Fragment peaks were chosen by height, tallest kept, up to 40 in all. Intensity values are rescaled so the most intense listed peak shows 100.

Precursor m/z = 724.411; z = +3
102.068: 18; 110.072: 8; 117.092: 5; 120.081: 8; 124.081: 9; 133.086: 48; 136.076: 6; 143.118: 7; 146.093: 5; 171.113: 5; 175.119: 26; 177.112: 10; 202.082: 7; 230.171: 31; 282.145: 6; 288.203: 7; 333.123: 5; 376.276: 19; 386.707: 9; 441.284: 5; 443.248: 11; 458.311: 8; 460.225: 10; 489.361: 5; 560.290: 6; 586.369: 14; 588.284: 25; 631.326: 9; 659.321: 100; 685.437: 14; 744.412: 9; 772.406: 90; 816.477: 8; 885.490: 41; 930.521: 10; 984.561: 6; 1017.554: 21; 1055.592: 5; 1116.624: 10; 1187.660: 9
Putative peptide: [TMT6plex]-DDGAAILVAVSNMVQK[Acetyl]IR
Match confidence: high, 90%
Modifications: a TMT 6/10/11-plex tag on the N-terminus and acetylation on K16 | Formula: C91[13C]4H164N25[15N]O29S | Matched intensity: 75% | Bond coverage: 15 of 17 | Observed mass: 2170.211 Da
Marked peaks:
Imm-K(ac)	143.118
internal-VA	171.113
y1	175.119
internal-SN	202.082
whole tag	230.171
y2	288.203
internal-SNM	333.123
y3-NH3	441.284
y3	458.311
b2	460.225
a4	560.290
y4	586.369
b4	588.284
a5	631.326
b5	659.321
y5	685.437
a6	744.412
b6	772.406
y6	816.477
b7	885.490
y7	930.521
b8	984.561
y8	1017.554
b9	1055.592
y9	1116.624
y10	1187.660

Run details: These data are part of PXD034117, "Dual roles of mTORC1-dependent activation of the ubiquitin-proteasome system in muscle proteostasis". The sample was prepared from Mus musculus. Sample details: material: skeletal muscle. The enzyme used for digestion was trypsin. Instrument = Q Exactive HF.